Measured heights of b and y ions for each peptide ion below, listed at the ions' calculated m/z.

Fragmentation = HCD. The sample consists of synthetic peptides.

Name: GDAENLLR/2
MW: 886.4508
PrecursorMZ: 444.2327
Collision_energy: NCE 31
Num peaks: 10
173.0557 21 b2
175.1190 33 y1
244.0928 15 b3
288.2030 29 y2
373.1354 2 b4
401.2871 22 y3
515.3300 100 y4
600.2624 1 b6
644.3726 59 y5
715.4097 59 y6

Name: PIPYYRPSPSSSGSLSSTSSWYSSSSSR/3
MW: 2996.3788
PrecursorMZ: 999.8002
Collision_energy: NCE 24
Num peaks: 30
175.1190 4 y1
211.1441 100 b2
262.1510 3 y2
349.1830 4 y3
436.2150 8 y4
480.2145 3 y8^2
523.2471 12 y5
610.2791 34 y6
617.7704 3 y11^2
661.2864 3 y12^2
704.8024 4 y13^2
738.8595 6 b14^2
761.3444 4 y14^2
773.3424 39 y7
790.4246 7 b6
795.4016 9 b15^2
838.9175 7 b16^2
882.4336 5 b17^2
932.9574 7 b18^2
959.4218 25 y8
976.4734 6 b19^2
1012.4456 4 y20^2
1046.4537 26 y9
1104.4880 11 y22^2
1133.4858 33 y10
1234.5334 17 y11
1264.0702 4 y24^2
1321.5656 20 y12
1394.1283 88 y26^2
1408.5975 24 y13

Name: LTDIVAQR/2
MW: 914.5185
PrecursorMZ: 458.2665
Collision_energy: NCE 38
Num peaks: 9
175.1190 100 y1
215.1390 20 b2
303.1775 10 y2
330.1660 24 b3
374.2146 39 y3
473.2831 68 y4
586.3671 59 y5
701.3940 85 y6
802.4418 45 y7

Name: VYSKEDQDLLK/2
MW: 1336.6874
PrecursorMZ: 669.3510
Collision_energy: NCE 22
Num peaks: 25
147.1128 25 y1
260.1969 13 y2
263.1390 27 b2
350.1711 11 b3
373.2809 19 y3
478.2660 6 b4
483.2142 2 b8^2
488.3079 3 y4
494.7691 12 y8^2
538.2852 100 y9^2
539.7562 6 b9^2
596.2982 2 b10^2
607.3086 7 b5
616.3665 18 y5
619.8168 50 y10^2
722.3356 15 b6
731.3934 13 y6
850.3941 3 b7
860.4360 26 y7
965.4211 12 b8
988.5309 9 y8
1075.5630 37 y9
1078.5051 11 b9
1191.5892 16 b10
1238.6263 1 y10

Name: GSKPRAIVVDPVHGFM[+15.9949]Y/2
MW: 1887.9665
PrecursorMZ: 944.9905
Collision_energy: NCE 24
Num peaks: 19
329.1166 6 y2
476.1850 4 y3
533.2064 6 y4
670.2654 30 y5
678.8909 24 b13^2
707.4017 14 b14^2
710.4308 4 b7
780.9359 31 b15^2
808.9163 7 y14^2
809.4992 4 b8
854.4536 41 b16^2
866.3865 75 y7
872.9638 3 y15^2
908.5676 13 b9
916.4798 4 y16^2
981.4135 8 y8
1023.5945 100 b10
1219.7157 26 b12
1356.7747 11 b13

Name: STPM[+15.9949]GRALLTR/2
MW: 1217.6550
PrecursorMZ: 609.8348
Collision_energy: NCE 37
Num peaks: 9
175.1190 100 y1
189.0870 25 b2
276.1666 9 y2
389.2507 8 y3
393.7509 24 y7^2
502.3347 10 y4
515.7949 14 y9^2
566.3188 3 y10^2
573.3719 33 y5

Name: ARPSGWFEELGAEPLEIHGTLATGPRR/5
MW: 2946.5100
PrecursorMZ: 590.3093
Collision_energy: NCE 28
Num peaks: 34
175.1190 2 y1
228.1455 5 b2
328.1692 2 b6^2
355.8686 1 y10^3
393.5633 1 y11^3
401.7034 7 b7^2
412.2303 1 b4
436.5775 2 y12^3
464.7698 7 y9^2
466.2247 14 b8^2
469.2518 3 b5
474.2722 2 y13^3
506.6231 100 y14^3
530.7460 21 b9^2
533.2993 15 y10^2
549.6373 6 y15^3
573.3163 7 y16^3
587.2880 9 b10^2
589.8412 16 y11^2
592.3235 35 y17^3
615.7988 4 b11^2
630.0181 8 y18^3
651.3173 2 b12^2
654.3625 17 y12^2
655.3311 22 b6
710.9046 8 y13^2
759.4310 73 y14^2
802.3995 12 b7
823.9523 8 y15^2
859.4708 3 y16^2
887.9816 10 y17^2
931.4421 9 b8
944.5236 1 y18^2
1060.4846 18 b9

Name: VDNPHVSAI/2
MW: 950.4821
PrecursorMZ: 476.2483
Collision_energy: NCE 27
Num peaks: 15
132.1019 68 y1
203.1390 22 y2
215.1026 68 b2
290.1711 3 y3
329.1456 13 b3
375.1825 5 b7^2
410.7010 6 b8^2
526.2984 48 y5
563.2573 48 b5
623.3511 62 y6
662.3256 21 b6
737.3940 51 y7
749.3577 22 b7
820.3948 44 b8
852.4210 100 y8